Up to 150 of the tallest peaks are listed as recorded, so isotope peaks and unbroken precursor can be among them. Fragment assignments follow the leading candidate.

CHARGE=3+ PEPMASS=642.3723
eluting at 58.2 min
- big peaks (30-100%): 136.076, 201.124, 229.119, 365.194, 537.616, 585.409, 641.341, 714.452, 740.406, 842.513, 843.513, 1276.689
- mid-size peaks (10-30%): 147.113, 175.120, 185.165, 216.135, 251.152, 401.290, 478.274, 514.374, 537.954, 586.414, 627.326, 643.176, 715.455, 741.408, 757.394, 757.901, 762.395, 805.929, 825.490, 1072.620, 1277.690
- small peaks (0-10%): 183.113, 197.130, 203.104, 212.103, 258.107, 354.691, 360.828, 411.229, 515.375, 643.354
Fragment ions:
175.120: y1 +R
401.290: y3 +LL
514.374: y4 +L
585.409: y5 +A
714.452: y6 +E
842.513: y7 +Q
1072.620: y9 +TE
251.152: b2 +IH
365.194: b3 +N
478.274: b4 +I
740.406: b6 +YV
825.490: y7-NH3
258.107: int. EQ
136.076: imm Y
586.414: y5 M+1
715.455: y6 M+1
741.408: b6 M+1
843.513: y7 M+1
Best hit: IHNIYVLTEQEALLLR
Assignment confidence: 99%
Explained intensity: 48% | Protein: Major vault protein alpha (mvpA, P34118) | Location: 321-336 | Species: Dictyostelium discoideum | Precursor neutral mass: 1924.095 Da | Residues the ladder does not order: I1-H2, Y5-V6, T8-E9

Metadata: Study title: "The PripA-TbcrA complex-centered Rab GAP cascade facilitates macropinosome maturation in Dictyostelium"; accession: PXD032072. The sample comes from Dictyostelium discoideum. Enzyme used for proteolysis: trypsin. Acquisition: HCD on Q Exactive.